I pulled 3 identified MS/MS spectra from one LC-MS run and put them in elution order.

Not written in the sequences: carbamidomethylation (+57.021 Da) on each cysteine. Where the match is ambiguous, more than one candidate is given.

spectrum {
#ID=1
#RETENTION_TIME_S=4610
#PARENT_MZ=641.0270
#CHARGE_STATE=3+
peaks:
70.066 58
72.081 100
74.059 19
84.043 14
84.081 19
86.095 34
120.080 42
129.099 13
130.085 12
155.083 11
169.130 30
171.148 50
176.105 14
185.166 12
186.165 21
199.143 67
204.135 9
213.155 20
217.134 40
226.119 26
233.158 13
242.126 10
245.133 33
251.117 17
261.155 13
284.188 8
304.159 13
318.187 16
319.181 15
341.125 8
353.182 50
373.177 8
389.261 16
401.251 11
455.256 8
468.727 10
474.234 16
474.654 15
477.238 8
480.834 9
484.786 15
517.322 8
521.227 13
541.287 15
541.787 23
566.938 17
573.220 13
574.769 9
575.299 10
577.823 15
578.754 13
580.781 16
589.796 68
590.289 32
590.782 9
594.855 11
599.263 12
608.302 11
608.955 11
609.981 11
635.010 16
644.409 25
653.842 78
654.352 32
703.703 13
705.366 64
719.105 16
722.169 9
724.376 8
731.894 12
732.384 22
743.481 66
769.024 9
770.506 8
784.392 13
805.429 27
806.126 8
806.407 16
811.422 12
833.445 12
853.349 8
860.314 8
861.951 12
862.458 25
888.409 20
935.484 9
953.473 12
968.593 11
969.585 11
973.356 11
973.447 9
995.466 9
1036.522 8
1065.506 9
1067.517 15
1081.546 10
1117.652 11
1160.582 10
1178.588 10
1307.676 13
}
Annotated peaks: y1++ +K = 74.059; y5+ = 608.302; y6+ +P = 705.366; y6++ = 353.182; y7+ +T = 806.407; y8+ +F = 953.473; y8++ = 477.238; y10+ +GA = 1081.546; y11+ +P = 1178.588; y11++ = 589.796; b6+ = 644.409; b7+ +V = 743.481; b10+ +PGA = 968.593; y1-NH3+ = 130.085; y5-H2O+ = 590.289; y8-NH3++ = 468.727; y11-H2O+ = 1160.582; y11-H2O++ = 580.781; prec-H2O+++ = 635.010; PGA internal = 226.119; PGAFT internal = 474.234; P immonium = 70.066; V immonium = 72.081; K-NH3 immonium = 84.081; L/I immonium = 86.095; F immonium = 120.080
Call: KVVLFGVPGAFTPTCSLK 0.90
Mods: only the fixed ones
Matched intensity: 39%
Source protein: Glutaredoxin-dependent peroxiredoxin (L484_001936, W9SEV0)

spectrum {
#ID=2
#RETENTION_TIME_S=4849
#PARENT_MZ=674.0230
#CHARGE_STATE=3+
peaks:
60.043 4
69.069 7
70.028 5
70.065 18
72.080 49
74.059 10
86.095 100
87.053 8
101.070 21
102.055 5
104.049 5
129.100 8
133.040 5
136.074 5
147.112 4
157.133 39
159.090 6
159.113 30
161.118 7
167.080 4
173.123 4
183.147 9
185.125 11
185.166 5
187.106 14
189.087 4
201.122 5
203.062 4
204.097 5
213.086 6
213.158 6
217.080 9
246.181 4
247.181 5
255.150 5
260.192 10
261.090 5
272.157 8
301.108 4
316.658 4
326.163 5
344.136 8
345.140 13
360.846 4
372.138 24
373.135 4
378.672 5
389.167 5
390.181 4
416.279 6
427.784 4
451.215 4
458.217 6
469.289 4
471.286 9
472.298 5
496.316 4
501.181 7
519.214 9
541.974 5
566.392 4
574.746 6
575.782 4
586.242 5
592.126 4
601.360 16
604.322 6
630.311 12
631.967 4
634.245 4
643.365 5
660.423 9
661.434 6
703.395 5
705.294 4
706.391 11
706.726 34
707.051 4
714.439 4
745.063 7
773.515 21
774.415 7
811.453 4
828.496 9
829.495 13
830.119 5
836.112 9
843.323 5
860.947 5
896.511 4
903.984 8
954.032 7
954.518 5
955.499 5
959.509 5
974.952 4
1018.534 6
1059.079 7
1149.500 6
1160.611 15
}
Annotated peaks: y1+ +K = 147.112; y1++ = 74.059; y2+ +L = 260.192; y6+ = 660.423; y7+ +L = 773.515; b2+ +TD = 217.080; b3+ +Q = 345.140; b4+ +I = 458.217; b6+ +TA = 630.311; y1-H2O+ = 129.100; y8-H2O++ = 427.784; y12-H2O++ = 643.365; a2+ = 189.087; S immonium = 60.043; V immonium = 72.080; L/I immonium = 86.095; N immonium = 87.053; Q immonium = 101.070; E immonium = 102.055; M immonium = 104.049
Call: TDQITASMENGVLTVTVLK 0.90
Mods: none
Matched intensity: 34%
Source protein: SHSP domain-containing protein (L484_006032, W9QZV2)

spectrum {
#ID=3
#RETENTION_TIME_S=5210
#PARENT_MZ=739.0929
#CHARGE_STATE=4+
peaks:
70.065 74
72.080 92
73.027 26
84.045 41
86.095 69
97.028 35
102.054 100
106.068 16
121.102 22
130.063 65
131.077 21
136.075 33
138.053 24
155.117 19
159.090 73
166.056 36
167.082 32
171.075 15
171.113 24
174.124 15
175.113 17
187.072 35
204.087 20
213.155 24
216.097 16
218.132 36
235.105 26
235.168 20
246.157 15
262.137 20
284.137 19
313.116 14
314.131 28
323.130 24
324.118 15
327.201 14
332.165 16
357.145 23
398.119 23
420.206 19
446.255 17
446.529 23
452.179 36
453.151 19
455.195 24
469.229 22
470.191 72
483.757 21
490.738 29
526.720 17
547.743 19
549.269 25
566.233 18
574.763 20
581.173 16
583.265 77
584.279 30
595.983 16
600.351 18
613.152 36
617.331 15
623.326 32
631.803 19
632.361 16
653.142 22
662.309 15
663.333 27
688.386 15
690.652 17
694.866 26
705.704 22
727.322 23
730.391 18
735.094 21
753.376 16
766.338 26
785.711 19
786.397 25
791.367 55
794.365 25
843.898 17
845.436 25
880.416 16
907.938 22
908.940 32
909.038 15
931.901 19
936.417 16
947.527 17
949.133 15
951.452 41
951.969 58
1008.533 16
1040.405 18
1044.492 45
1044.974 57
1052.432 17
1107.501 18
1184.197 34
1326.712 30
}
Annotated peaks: y2+ +DK = 262.137; y6+ = 753.376; y10++ = 549.269; y12++ +VE = 663.333; y14++ +FV = 786.397; y15++ +D = 843.898; y17++ +GA = 907.938; y18++ +S = 951.452; y20++ +GE = 1044.492; b4+ = 470.191; b5+ +I = 583.265; b3-H2O+ = 323.130; b3-NH3+ = 324.118; b4-H2O+ = 452.179; b4-NH3+ = 453.151; b5-NH3+ = 566.233; b6-H2O+ = 662.309; SGA internal = 216.097; PEEI internal = 469.229; P immonium = 70.065; V immonium = 72.080; E-H2O immonium = 84.045; L/I immonium = 86.095; E immonium = 102.054; W immonium = 159.090
Call: NPEEIPWGESGADFVVESTGVFTDKDK 0.90
Mods: none
Matched intensity: 36%
Source protein: Glyceraldehyde-3-phosphate dehydrogenase (L484_006912, W9SF99)

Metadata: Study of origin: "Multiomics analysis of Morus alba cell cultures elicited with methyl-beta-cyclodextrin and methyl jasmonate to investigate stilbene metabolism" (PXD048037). The sample comes from Morus alba. Recorded for this sample: material: suspension culture cells; extract: total protein, phenol extraction, tryptic digest; treatment: control (unelicited); time: 72 h. Enzymatic digestion was performed using trypsin. Mass spectrometer 6550 iFunnel Q-TOF LC/MS, fragmentation CID.